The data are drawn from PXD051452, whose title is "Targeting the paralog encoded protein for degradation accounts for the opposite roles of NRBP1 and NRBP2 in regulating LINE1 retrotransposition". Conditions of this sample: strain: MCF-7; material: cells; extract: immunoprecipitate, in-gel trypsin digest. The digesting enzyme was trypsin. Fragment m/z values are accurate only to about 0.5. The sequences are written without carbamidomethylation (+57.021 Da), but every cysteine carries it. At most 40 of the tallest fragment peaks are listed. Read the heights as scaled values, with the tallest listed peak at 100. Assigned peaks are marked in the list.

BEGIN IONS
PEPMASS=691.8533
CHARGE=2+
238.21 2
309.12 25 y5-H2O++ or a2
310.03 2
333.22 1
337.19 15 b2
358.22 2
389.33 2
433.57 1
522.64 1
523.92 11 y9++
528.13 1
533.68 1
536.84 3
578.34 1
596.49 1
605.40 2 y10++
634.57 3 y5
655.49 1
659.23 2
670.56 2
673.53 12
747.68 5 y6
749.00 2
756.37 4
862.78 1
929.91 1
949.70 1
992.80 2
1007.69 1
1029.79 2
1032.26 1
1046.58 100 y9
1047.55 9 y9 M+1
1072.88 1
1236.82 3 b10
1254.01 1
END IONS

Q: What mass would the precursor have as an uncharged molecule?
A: The neutral mass is 1381.692 Da, from (m/z − 1.00728) × 2.

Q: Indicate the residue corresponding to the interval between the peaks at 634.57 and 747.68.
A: Spacing 113.11 -> leucine or isoleucine (L/I), residue mass 113.08.

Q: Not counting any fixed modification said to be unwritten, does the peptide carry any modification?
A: Yes, it bears an acetaldehyde adduct on the N-terminus.

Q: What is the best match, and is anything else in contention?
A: [+26.0157]-FYPSDITVTWK
Chance of being right: 85%

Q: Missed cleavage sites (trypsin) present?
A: Zero missed sites.